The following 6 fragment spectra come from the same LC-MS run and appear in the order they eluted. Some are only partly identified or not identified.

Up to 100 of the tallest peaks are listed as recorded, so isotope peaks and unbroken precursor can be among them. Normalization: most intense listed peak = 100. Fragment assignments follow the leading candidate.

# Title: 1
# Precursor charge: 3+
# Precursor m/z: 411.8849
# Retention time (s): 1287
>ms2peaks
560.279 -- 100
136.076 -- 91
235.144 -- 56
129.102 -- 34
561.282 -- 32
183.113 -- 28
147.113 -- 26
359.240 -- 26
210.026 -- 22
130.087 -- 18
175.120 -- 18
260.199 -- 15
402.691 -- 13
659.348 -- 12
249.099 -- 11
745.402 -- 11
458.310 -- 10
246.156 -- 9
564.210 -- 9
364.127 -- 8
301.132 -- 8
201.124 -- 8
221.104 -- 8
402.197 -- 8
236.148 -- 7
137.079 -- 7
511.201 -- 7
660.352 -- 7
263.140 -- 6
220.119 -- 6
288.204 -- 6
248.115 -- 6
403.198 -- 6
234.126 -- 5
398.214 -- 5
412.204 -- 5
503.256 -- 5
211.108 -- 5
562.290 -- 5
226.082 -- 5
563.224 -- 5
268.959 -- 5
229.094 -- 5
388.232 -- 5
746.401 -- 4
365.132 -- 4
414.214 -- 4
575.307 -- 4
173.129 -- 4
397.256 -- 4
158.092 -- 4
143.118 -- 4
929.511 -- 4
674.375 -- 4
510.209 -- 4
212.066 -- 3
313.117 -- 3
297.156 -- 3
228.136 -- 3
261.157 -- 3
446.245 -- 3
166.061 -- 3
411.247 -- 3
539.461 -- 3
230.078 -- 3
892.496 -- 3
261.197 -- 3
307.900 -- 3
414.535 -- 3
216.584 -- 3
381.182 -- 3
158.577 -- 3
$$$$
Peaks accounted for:
129.102  y1-H2O
130.087  y1-NH3
136.076  imm. Y
137.079  imm. Y isotope
147.113  y1
211.108  b2-NH3
228.136  b2
261.157  y2
381.182  y3-NH3
398.214  y3
414.214  int. LYH
446.245  int. NFAL
560.279  b5
561.282  b5 isotope
562.290  b5 2nd isotope
674.375  y5
745.402  y6
746.401  y6 isotope
Peptide candidates: {"INNFALYHNK": "55%"}

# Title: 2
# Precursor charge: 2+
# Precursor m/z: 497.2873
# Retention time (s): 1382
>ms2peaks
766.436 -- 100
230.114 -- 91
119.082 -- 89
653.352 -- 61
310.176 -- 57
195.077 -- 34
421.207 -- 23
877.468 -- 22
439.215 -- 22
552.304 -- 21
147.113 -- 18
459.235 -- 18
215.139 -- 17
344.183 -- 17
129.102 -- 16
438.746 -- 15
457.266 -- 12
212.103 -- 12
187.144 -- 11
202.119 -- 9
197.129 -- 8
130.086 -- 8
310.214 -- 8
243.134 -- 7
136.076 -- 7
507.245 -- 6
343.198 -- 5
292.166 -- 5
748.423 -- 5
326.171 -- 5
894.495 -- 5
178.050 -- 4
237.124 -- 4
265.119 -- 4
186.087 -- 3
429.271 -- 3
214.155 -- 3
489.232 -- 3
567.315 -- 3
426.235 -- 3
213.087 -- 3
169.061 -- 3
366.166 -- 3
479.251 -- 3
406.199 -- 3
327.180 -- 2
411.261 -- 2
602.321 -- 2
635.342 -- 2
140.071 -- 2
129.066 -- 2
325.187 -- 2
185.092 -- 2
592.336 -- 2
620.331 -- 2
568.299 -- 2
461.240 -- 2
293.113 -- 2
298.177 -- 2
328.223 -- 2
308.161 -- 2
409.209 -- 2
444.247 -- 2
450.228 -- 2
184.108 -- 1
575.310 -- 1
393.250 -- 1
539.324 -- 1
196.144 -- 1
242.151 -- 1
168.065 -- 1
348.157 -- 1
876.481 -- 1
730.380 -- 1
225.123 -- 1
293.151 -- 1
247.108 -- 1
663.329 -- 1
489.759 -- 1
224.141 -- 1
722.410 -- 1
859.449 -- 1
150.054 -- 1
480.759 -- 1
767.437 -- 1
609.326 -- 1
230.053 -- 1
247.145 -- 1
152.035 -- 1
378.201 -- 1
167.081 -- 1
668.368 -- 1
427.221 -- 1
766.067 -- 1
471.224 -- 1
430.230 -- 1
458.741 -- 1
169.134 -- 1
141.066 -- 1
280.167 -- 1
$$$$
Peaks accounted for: no ion series assigned
Peptide candidates: no peptide assigned

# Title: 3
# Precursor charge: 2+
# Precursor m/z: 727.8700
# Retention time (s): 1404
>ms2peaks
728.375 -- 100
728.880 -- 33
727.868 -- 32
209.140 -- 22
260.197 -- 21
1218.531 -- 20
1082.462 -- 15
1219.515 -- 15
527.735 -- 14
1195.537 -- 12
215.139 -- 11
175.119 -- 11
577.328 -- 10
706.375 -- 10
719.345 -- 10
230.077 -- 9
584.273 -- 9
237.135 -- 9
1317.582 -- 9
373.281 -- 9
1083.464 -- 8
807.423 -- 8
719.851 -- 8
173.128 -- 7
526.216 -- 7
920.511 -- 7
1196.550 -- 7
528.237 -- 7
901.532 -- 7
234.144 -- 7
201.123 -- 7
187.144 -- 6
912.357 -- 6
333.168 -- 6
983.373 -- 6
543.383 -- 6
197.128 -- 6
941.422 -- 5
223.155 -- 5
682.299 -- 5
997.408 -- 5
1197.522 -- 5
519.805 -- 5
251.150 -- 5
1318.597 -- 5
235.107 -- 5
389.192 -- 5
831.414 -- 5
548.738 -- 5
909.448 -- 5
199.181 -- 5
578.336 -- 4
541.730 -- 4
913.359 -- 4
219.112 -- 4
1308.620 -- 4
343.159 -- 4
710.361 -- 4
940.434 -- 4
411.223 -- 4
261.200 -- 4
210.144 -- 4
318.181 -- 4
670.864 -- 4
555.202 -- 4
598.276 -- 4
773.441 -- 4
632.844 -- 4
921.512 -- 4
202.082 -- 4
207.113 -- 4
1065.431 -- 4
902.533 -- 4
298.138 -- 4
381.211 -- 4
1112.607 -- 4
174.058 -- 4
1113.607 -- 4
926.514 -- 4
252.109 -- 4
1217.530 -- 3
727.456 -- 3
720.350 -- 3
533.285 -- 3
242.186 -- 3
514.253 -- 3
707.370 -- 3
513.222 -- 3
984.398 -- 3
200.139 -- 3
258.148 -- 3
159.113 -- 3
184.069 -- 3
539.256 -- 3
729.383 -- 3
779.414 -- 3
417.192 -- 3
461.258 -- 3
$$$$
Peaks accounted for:
174.058  b1
242.186  y2-H2O
260.197  y2
261.200  y2 isotope
373.281  y3
519.805  y9 2+
541.730  b9 2+
543.383  y5
598.276  b10 2+
682.299  b5
719.345  parent-NH3 2+
719.851  parent-NH3 2+ isotope
720.350  parent-NH3 2+ 2nd isotope
727.868  parent 2+
773.441  y7
901.532  y8
902.533  y8 isotope
912.357  b7
913.359  b7 isotope
983.373  b8
1065.431  b9-NH3
1082.462  b9
1083.464  b9 isotope
1195.537  b10
1196.550  b10 isotope
1308.620  b11
Peptide candidates: {"(+42.01)-MENHKDDAVLLK": "99%"}
Elemental formula: C62H103N17O21S | Matched intensity: 27%

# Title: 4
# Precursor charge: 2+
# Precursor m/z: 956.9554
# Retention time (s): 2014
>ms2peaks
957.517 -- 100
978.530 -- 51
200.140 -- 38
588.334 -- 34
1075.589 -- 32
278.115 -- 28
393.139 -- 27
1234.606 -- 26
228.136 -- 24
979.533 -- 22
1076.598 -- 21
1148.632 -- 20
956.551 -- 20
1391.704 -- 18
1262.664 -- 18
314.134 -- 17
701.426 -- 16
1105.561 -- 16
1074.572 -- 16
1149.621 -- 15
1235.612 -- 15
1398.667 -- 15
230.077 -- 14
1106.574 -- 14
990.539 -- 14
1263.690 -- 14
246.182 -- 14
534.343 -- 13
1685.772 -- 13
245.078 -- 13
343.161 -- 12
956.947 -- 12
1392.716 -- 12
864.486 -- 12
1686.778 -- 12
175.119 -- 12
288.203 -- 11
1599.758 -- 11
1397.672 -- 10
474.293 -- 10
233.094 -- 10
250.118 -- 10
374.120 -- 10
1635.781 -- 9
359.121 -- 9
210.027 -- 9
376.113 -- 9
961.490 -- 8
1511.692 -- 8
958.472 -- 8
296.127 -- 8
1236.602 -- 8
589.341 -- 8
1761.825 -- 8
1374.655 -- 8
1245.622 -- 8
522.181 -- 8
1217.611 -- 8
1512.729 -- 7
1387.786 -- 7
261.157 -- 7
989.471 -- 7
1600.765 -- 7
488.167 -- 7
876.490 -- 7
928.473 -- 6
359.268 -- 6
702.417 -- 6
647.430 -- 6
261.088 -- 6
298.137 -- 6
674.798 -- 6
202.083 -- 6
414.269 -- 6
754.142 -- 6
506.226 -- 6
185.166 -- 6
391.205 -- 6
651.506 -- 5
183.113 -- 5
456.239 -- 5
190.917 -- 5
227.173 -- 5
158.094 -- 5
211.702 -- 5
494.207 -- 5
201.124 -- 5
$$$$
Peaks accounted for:
246.182  y2
250.118  a2
261.088  b2-NH3
278.115  b2
343.161  int. IND
359.121  int. NDE
359.268  y3
374.120  int. DEE
376.113  b3-NH3
393.139  b3
474.293  y4
506.226  int. YIND
522.181  b4
588.334  y5
589.341  y5 isotope
701.426  y6
864.486  y7
956.947  parent 2+
961.490  y8-NH3
978.530  y8
979.533  y8 isotope
1074.572  y9-NH3
1148.632  y10
1262.664  y11
1391.704  y12
1392.716  y12 isotope
1635.781  y14
Peptide candidates: {"YNDEENGINYINDIVK": "99%"}
Elemental formula: C83H125N21O31 | Matched intensity: 36%

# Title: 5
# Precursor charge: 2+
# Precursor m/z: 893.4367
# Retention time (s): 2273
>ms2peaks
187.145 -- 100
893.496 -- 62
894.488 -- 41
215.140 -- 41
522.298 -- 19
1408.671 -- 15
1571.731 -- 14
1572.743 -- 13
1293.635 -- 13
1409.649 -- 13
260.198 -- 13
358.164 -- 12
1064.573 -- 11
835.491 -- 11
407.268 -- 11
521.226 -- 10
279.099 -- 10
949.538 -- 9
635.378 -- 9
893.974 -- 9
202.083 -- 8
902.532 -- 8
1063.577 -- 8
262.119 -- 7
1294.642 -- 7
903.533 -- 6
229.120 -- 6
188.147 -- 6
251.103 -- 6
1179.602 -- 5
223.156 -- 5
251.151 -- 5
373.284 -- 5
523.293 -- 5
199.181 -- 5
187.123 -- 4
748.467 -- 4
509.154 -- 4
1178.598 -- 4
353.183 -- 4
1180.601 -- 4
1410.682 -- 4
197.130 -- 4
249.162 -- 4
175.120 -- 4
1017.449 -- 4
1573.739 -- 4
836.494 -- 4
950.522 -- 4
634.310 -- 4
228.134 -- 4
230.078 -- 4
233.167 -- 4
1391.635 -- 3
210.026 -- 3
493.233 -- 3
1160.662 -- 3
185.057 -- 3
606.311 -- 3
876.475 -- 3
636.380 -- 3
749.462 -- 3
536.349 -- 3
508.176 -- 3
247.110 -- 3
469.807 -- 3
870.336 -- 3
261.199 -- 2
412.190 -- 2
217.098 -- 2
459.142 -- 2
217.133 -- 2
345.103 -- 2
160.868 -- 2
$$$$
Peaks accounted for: no ion series assigned
Peptide candidates: none found

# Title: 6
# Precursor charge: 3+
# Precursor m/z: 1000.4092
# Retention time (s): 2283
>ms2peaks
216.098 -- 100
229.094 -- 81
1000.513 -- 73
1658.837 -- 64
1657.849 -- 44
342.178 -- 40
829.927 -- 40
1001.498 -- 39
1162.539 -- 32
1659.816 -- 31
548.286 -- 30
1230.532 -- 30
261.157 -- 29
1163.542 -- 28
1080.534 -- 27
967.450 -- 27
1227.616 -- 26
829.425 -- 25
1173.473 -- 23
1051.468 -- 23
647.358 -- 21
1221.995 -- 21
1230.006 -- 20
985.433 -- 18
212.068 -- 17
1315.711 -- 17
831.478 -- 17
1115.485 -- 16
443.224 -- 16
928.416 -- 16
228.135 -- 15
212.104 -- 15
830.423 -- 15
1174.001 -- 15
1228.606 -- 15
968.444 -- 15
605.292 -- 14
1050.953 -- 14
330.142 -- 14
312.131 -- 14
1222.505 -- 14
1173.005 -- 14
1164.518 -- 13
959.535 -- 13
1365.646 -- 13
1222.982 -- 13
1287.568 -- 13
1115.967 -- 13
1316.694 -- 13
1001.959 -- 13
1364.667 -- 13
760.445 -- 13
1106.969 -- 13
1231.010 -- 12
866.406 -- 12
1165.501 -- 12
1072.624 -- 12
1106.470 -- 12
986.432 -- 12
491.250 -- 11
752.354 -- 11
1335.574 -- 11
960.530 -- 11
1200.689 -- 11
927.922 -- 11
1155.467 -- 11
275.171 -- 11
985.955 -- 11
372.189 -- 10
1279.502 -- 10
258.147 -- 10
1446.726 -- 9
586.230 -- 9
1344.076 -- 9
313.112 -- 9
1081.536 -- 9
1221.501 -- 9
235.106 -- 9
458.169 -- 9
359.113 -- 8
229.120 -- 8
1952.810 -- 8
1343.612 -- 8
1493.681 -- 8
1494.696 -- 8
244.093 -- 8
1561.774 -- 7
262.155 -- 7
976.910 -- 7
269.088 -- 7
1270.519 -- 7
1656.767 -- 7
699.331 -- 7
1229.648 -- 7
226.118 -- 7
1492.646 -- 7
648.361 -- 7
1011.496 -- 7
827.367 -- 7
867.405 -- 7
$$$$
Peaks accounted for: no ion series assigned
Peptide candidates: unidentified

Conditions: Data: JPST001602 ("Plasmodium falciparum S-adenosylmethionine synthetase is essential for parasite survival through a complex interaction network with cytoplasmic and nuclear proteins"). The sample: organism: Plasmodium falciparum; strain: NF54; extract: streptavidin pull-down of biotinylated proteins; method: nanoLC-MS/MS Orbitrap Exploris 480 DDA positive mode. The proteins underwent trypsin digestion. Fragment ions were generated by HCD.